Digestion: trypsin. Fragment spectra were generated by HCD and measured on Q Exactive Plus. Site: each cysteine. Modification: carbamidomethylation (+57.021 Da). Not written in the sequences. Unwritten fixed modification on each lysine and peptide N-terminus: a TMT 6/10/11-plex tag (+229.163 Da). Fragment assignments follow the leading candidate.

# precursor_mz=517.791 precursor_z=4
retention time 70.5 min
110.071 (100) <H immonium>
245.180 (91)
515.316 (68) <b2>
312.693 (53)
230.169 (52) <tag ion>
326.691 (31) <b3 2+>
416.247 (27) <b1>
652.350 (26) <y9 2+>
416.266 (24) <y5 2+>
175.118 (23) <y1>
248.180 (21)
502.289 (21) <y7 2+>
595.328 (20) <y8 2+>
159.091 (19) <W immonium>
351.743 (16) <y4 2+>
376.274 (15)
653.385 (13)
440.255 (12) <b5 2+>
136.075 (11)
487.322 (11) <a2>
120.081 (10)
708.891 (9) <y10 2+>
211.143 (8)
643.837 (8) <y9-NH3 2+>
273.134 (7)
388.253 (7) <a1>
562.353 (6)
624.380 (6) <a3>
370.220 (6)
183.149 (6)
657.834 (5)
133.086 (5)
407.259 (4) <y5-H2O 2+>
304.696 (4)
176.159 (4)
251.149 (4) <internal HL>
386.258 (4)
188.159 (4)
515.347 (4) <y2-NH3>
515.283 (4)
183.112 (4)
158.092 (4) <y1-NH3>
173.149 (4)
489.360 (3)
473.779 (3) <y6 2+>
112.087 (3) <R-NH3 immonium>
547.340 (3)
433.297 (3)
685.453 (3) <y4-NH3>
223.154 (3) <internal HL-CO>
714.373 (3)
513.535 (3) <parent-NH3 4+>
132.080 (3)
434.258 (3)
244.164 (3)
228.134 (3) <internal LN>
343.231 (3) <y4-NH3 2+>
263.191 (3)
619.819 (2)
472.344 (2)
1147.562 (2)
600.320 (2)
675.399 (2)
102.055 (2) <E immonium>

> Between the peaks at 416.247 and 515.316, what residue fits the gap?
Peak-to-peak difference 99.069; matches valine (V), residue mass 99.068.

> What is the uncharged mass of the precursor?
(m/z − 1.00728) × 4 = 2067.135 Da.

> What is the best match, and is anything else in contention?
1. WVHLNWGDEGLKR (99%)

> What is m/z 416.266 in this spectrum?
m/z 416.266 is identified as y5 2+, representing the last 5 residues (EGLKR), charge 2+.

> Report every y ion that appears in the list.
y1, y4, y5, y6, y7, y8, y9 and y10.